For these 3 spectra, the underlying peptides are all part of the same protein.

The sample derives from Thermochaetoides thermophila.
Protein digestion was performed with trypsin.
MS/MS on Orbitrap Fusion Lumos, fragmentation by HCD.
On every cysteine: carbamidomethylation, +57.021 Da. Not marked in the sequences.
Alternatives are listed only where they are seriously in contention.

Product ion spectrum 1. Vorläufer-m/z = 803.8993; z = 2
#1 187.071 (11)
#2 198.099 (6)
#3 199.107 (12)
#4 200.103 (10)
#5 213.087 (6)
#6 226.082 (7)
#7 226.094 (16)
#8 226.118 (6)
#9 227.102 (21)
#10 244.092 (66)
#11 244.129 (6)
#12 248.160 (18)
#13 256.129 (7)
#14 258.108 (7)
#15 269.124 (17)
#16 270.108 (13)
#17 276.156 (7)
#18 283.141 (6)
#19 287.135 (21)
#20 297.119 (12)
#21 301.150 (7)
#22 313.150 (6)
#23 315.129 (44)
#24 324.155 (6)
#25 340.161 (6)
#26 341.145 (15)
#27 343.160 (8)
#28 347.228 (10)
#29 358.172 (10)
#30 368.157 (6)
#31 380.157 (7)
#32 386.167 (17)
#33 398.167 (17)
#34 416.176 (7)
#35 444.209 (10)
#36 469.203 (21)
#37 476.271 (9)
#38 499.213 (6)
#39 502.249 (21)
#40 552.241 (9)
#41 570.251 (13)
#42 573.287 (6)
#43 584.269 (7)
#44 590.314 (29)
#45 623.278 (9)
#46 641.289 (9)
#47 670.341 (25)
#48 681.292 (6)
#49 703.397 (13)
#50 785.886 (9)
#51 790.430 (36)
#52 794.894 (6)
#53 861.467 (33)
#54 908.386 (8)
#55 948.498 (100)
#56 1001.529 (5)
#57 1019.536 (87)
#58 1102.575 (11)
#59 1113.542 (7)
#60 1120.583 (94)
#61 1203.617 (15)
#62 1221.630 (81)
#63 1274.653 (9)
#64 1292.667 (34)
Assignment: ADGAATTASASINEVTK (0.99)
What each peak is: b2 (187.071), int GAA (200.103), b3-H2O (226.082), int AAT-H2O (226.118), b3 (244.092), int AAT (244.129), y2 (248.160), a4 (287.135), b4-H2O (297.119), int GAAT (301.150), b4 (315.129), int NEV (343.160), y3 (347.228), a5 (358.172), b5-H2O (368.157), b5 (386.167), int SINE (444.209), b6-H2O (469.203), y4 (476.271), b7-H2O (570.251), y5-NH3 (573.287), y5 (590.314), b8-H2O (641.289), y6 (703.397), y7 (790.430), precursor-H2O^2+ (794.894), y8 (861.467), y9 (948.498), y10-H2O (1001.529), y10 (1019.536), y11-H2O (1102.575), y11 (1120.583), y12-H2O (1203.617), y12 (1221.630), y13-H2O (1274.653), y13 (1292.667)

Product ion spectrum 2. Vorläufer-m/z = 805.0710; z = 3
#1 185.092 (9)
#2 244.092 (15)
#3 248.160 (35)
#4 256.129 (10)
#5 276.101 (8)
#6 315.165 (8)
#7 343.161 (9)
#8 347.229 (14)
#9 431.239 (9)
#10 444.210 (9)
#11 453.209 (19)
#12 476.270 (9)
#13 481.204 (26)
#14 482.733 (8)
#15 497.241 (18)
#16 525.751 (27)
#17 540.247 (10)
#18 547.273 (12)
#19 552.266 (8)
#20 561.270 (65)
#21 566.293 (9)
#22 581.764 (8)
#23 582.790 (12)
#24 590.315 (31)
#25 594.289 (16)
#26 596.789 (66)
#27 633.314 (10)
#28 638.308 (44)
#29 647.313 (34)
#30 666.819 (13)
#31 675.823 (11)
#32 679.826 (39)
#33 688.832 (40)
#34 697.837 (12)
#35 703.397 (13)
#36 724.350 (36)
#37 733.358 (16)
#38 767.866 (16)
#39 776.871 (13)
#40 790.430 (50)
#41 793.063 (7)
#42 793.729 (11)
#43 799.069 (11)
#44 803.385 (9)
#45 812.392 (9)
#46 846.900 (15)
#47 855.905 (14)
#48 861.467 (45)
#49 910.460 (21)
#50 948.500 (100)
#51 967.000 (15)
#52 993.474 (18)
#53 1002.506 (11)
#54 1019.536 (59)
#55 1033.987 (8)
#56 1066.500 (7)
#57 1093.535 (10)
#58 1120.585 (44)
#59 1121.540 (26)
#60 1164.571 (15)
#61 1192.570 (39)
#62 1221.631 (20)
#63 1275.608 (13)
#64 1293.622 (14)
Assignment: IDDHIGRADGAATTASASINEVTK (0.99)
What each peak is: int NE (244.092), y2 (248.160), int SIN (315.165), int NEV (343.161), y3 (347.229), y8^2+ (431.239), int SINE (444.210), a4 (453.209), y4 (476.270), b4 (481.204), b9^2+ (497.241), b10^2+ (525.751), b11-H2O^2+ (552.266), b11^2+ (561.270), a5 (566.293), y5 (590.315), b5 (594.289), b12^2+ (596.789), b13-H2O^2+ (638.308), b13^2+ (647.313), b14-H2O^2+ (688.832), b14^2+ (697.837), y6 (703.397), b15-H2O^2+ (724.350), b15^2+ (733.358), b16-H2O^2+ (767.866), b16^2+ (776.871), y7 (790.430), precursor-H2O^3+ (799.069), b17-H2O^2+ (803.385), b17^2+ (812.392), b18-H2O^2+ (846.900), b18^2+ (855.905), y8 (861.467), y19^2+ (910.460), y9 (948.500), y20^2+ (967.000), b9 (993.474), y10-NH3 (1002.506), y10 (1019.536), b21^2+ (1033.987), a11 (1093.535), y11 (1120.585), b11 (1121.540), a12 (1164.571), b12 (1192.570), y12 (1221.631), b13-H2O (1275.608), b13 (1293.622)

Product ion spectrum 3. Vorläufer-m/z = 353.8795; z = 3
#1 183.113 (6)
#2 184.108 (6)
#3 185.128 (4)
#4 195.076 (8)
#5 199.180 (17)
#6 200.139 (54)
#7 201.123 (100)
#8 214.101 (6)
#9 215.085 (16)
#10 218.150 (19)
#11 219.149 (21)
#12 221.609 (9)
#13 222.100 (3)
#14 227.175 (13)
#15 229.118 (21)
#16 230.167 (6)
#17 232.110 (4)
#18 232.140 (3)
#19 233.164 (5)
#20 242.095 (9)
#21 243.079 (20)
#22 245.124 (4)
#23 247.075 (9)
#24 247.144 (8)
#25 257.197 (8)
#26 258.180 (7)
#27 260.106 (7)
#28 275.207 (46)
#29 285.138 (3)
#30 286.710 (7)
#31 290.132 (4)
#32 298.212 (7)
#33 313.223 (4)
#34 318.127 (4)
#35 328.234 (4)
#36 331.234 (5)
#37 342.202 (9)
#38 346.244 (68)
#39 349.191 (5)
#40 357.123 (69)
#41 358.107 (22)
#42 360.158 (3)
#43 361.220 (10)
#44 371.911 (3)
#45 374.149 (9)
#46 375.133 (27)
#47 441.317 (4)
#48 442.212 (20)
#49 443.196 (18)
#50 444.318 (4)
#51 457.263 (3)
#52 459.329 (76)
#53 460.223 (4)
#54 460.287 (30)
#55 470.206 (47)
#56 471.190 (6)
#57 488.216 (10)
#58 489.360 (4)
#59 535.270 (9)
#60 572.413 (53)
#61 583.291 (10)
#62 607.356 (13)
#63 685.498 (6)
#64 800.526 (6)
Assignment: QMDILLAKK (0.99)
What each peak is: int LA (185.128), int IL-CO (199.180), int AK (200.139), int DI-CO (201.123), int IL (227.175), int DI (229.118), y4^2+ (230.167), a2 (232.110), b2-H2O (242.095), b2-NH3 (243.079), int MD (247.075), y2-H2O (257.197), y2-NH3 (258.180), b2 (260.106), y2 (275.207), y5^2+ (286.710), int LLA (298.212), int LAK (313.223), y3-H2O (328.234), int DIL (342.202), y3 (346.244), b3-H2O (357.123), b3-NH3 (358.107), int MDI (360.158), b3 (375.133), y4-H2O (441.317), b8^2+ (457.263), y4 (459.329), a4 (460.223), b4-H2O (470.206), b4-NH3 (471.190), b4 (488.216), y5 (572.413), b5-H2O (583.291), y6 (685.498), y7 (800.526)

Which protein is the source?
t-SNARE coiled-coil homology domain-containing protein (CTHT_0060980, G0SF67, Chaetomium thermophilum).

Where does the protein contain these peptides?
IDDHIGRADGAATTASASINEVTK (215-238), ADGAATTASASINEVTK (222-238), QMDILLAKK (383-391).

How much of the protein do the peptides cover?
That is 33 of 391 residues, so 8%.